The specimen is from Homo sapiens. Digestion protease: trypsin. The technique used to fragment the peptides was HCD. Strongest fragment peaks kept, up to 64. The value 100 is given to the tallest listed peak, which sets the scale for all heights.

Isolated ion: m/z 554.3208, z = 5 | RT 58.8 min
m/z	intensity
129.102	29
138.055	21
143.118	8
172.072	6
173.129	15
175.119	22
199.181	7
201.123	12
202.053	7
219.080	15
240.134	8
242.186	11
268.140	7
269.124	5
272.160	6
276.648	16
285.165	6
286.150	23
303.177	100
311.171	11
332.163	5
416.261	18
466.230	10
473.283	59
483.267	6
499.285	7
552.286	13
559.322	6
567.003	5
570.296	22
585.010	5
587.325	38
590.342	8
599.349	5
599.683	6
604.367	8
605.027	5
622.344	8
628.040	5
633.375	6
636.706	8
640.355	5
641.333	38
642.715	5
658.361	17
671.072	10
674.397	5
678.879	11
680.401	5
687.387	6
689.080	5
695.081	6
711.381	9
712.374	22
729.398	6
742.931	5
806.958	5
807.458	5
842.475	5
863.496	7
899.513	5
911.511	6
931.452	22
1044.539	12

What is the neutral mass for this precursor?
Using (m/z − 1.00728) × 5, the mass is 2766.568 Da.

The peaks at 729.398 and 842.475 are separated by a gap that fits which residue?
The observed gap, 113.077, agrees with the residue mass of leucine or isoleucine (L/I), 113.084.

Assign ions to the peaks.
175.12 y1+ +R, 303.18 y2+ +Q, 416.26 y3+ +I, 473.28 y4+ +G, 587.33 y5+ +N, 658.36 y6+ +A, 729.40 y7+ +A, 842.48 y8+ +L, 899.51 y24+++, 219.08 b2+ +AM(ox), 332.16 b3+ +L, 559.32 b5+ +KV, 687.39 b6+ +Q, 931.45 b8+ +ED, 466.23 b8++, 1044.54 b9+ +I, 622.34 b11++ +KA, 678.88 b12++ +L, 742.93 b13++ +K, 806.96 b14++ +Q, 863.50 b15++ +L, 680.40 b18+++ +LSL, 285.17 y2-H2O+, 286.15 y2-NH3+, 570.30 y5-NH3+, 641.33 y6-NH3+, 712.37 y7-NH3+, 911.51 y9-H2O+, 633.38 y12-H2O++, 172.07 int NG, 173.13 int LS-CO, 201.12 int LS, 242.19 int LK, 272.16 int SLA, 807.46 b14++ isotope

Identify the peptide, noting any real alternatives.
* AM(ox)LKVQEDIKALKQLLSLAANGIQR, probability 99%

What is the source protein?
Nucleoporin p58/p45 (NUP58, Q9BVL2), residues 279 to 303.

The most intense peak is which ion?
Peak m/z 303.177 -> y2+: the last 2 residues (QR), charge 1+.

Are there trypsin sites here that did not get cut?
3, on the C-terminal side of K4, K10 and K13.

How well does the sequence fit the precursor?
The calculated m/z equals 554.3231; accordingly, the error equals -4.1 ppm.